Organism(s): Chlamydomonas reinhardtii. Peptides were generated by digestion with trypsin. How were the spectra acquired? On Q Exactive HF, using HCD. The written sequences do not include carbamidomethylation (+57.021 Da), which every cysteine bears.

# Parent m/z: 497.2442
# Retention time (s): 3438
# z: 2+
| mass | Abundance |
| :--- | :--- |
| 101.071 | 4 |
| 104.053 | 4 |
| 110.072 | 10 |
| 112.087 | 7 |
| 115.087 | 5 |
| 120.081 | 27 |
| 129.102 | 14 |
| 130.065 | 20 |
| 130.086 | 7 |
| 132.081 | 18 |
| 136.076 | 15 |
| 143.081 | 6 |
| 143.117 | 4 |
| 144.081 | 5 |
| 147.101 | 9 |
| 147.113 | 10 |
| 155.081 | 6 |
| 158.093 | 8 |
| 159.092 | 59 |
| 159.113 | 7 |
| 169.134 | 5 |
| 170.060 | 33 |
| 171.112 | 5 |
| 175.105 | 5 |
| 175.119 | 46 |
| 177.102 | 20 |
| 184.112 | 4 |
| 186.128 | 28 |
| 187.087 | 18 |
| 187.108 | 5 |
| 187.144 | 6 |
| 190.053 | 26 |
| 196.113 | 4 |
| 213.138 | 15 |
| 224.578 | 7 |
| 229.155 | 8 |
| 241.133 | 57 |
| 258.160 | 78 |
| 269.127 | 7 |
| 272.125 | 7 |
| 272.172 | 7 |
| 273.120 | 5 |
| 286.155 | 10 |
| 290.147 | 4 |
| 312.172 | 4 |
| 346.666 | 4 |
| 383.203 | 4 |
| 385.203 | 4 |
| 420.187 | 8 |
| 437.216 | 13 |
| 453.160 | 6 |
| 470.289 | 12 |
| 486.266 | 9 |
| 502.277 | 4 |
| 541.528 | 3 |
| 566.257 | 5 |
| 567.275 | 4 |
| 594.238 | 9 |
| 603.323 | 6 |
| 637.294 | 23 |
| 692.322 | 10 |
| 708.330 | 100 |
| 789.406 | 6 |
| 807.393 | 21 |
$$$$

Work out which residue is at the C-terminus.
Arginine (R)

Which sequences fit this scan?
WVAAEFDR (near certain)

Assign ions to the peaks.
175.119  y1
290.147  y2
437.216  y3
566.257  y4
637.294  y5
708.330  y6
807.393  y7
286.155  b2
158.093  y1-NH3
273.120  y2-NH3
420.187  y3-NH3
258.160  a2
115.087  int. AA-CO
143.081  int. AA
143.117  int. VA-CO
171.112  int. VA
272.125  int. AAE
112.087  imm R-NH3
120.081  imm F
159.092  imm W

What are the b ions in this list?
b2.

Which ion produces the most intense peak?
The ion observed at m/z 708.330 is y6. It represents the last 6 residues (AAEFDR), charge 1+.

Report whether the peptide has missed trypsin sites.
None.

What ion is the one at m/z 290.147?
You are looking at y2 at m/z 290.147, which corresponds to the last 2 residues (DR), charge 1+.